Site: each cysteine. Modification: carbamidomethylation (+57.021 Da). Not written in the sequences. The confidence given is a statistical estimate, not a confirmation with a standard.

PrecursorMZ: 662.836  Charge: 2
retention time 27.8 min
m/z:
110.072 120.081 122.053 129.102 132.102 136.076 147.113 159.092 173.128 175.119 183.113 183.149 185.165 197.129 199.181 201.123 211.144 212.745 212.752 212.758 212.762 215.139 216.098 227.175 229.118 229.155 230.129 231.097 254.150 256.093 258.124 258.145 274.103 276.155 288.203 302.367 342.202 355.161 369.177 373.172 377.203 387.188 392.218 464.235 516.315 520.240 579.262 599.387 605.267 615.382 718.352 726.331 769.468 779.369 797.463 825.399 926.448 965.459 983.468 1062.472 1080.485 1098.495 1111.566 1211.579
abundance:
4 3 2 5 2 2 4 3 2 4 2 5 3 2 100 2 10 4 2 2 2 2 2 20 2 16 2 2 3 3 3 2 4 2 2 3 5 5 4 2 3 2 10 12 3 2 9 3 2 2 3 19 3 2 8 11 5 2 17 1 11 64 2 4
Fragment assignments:
imm. F 120.081
y1-H2O 129.102
y1 147.113
internal TV-CO 173.128
internal TV-H2O 183.113
a2 199.181
internal TV 201.123
b2 227.175
internal ID 229.118
internal TE 231.097
internal DGT-H2O 256.093
y2-H2O 258.145
internal DGT 274.103
y2 276.155
b3 342.202
internal DGTV 373.172
y3 377.203
internal IDGT 387.188
y4 464.235
y5 579.262
y6 726.331
y7 825.399
y8 926.448
y9-H2O 965.459
y9 983.468
y10-H2O 1080.485
y10 1098.495
y11 1211.579
Potential peptides:
1. LIDGTVFDSTEK - very strong
Bonds covered: 11 of 11; Order not shown by the fragments: none

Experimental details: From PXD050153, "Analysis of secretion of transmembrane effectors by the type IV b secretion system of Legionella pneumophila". Species: Legionella pneumophila. Protease used: trypsin. Tandem mass spectra were obtained on Q Exactive by means of HCD fragmentation.